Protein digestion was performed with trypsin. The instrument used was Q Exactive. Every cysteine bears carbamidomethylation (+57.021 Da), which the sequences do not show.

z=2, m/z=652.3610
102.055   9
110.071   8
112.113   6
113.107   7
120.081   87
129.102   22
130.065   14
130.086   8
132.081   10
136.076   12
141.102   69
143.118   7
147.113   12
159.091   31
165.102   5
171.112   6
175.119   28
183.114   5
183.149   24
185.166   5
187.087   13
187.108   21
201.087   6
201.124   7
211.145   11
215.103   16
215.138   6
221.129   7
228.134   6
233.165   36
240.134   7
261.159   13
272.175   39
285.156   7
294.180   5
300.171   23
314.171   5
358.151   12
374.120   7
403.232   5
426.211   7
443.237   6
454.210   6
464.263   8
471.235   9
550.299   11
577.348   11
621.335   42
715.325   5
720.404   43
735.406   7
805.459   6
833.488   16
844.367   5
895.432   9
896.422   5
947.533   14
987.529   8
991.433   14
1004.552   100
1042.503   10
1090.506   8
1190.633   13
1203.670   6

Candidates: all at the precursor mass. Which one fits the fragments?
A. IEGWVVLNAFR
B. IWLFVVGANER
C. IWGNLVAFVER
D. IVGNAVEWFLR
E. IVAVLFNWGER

Option C, IWGNLVAFVER. Matched fragment ions of the b and y series: 3 for A, 4 for B, 11 for C, 2 for D and 2 for E.

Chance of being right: 99%
Labelled peaks:
  175.119 y1
  403.232 y3
  550.299 y4
  621.335 y5
  720.404 y6
  833.488 y7
  947.533 y8
  1004.552 y9
  1190.633 y10
  300.171 b2
  471.235 b4
  987.529 y9-NH3
  454.210 b4-NH3
  272.175 a2
  443.237 a4
  143.118 internal VA-CO
  171.112 internal VA
  228.134 internal NL
  285.156 internal GNL
  358.151 internal WGN
  102.055 imm(E)
  120.081 imm(F)
  159.091 imm(W)